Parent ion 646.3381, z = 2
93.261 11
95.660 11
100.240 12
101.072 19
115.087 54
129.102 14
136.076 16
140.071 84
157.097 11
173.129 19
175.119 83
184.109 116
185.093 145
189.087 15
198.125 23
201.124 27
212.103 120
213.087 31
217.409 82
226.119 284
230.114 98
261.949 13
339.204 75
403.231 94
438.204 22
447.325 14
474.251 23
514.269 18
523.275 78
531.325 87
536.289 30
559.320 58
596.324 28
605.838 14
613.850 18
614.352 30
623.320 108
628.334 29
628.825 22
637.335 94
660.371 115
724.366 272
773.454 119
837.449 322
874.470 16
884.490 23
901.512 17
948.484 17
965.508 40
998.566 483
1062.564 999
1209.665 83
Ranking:
#1 QTPQLTSTIM(+15.99)R, probability 99%
Formula: C53H94N16O19S; Precursor error: +1.1 ppm; Intensity explained: 77%
Peaks accounted for: a1 at 101.072 | y1 at 175.119 | int. TS at 189.087 | int. PQ-CO at 198.125 | b2-H2O at 212.103 | b2-NH3 at 213.087 | int. PQ at 226.119 | b2 at 230.114 | int. PQL at 339.204 | y8-H2O++ at 474.251 | y9-NH3++ at 523.275 | y4 at 536.289 | y5-CH4SO at 559.320 | y5 at 623.320 | int. PQLTST at 628.334 | precursor-H2O++ at 637.335 | y6-CH4SO at 660.371 | y6 at 724.366 | y7-CH4SO at 773.454 | y7 at 837.449 | y8-CH4SO at 901.512 | y8-NH3 at 948.484 | y8 at 965.508 | y9-CH4SO at 998.566 | y9 at 1062.564

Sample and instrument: The sample was obtained from Homo sapiens. Experimental condition: extract: MHC class I immunoprecipitated peptides. Protease digestion: not performed. Data acquired on orbitrap.